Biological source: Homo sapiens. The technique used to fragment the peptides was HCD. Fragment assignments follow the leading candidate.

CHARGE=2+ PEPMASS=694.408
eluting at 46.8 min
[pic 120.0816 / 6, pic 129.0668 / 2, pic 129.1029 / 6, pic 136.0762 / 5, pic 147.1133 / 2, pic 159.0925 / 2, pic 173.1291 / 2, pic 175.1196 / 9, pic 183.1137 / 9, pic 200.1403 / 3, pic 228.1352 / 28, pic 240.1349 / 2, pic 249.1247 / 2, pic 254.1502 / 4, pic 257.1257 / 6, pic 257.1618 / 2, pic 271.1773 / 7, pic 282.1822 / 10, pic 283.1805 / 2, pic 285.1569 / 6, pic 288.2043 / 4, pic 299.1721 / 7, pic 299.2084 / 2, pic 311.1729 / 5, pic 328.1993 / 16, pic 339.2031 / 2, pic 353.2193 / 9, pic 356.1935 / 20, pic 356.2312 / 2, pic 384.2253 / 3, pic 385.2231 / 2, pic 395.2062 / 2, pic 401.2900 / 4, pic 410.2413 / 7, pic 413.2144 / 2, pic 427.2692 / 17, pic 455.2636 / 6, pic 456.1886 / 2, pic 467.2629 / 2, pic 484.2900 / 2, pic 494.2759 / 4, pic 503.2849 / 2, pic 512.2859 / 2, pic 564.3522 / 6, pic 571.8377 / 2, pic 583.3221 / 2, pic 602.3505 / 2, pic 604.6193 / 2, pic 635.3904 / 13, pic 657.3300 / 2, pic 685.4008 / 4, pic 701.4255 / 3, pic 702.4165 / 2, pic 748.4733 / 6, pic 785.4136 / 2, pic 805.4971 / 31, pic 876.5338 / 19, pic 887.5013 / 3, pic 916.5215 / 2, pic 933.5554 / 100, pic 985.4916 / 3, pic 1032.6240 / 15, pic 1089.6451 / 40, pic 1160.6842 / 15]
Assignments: {"y1 +R": 175.1196, "y2 +I": 288.2043, "y3 +L": 401.2900, "y4 +Y": 564.3522, "y5 +A": 635.3904, "y6 +L": 748.4733, "y7 +G": 805.4971, "y8 +A": 876.5338, "y9 +G": 933.5554, "y10 +V": 1032.6240, "y11 +G": 1089.6451, "y12 +A": 1160.6842, "b2 +AG": 129.0668, "b3 +V": 228.1352, "b4 +A": 299.1721, "b5 +G": 356.1935, "b6 +V": 455.2636, "b7 +G": 512.2859, "b8 +A": 583.3221, "y2-NH3": 271.1773, "y9-NH3": 916.5215, "b7-H2O": 494.2759, "a3": 200.1403, "a5": 328.1993, "a6": 427.2692, "a7": 484.2900, "parent-H2O++": 685.4008, "internal GVAG": 285.1569, "imm(Y)": 136.0762}
Best candidate: AGVAGVGAGLAYLIR, 0.99
Mods: none
Calculated monoisotopic mass: 1386.7983 Da
Share of listed intensity explained: 77%
Cleavages seen: 13 of 14
Protein match: Induced myeloid leukemia cell differentiation protein Mcl-1 (MCL1, Q07820)
Stretches of unproven order: A1-G2